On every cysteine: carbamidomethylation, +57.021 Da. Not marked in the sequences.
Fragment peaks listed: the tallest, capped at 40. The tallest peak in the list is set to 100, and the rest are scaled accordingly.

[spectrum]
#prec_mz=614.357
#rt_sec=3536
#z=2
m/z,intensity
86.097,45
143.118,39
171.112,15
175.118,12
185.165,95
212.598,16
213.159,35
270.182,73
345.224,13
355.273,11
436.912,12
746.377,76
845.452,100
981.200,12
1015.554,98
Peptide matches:
1) LVGIVSQADVAR (0.99)
Mods: none
Elemental formula: C53H94N16O17
Calculated mass: 1226.6983 Da
Share of listed intensity explained: 92%
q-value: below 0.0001
Annotated peaks:
m/z 845.452: y8
m/z 1015.554: y10
m/z 185.165: a2
m/z 746.377: y7
m/z 270.182: b3
m/z 86.097: imm L/I
m/z 143.118: int GI-CO
m/z 213.159: b2
m/z 171.112: int GI
m/z 345.224: y3
m/z 175.118: y1

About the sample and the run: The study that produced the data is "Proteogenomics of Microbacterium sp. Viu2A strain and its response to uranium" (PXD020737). The sample was prepared from Microbacterium sp. The proteins underwent trypsin digestion. Data were collected on Q Exactive HF.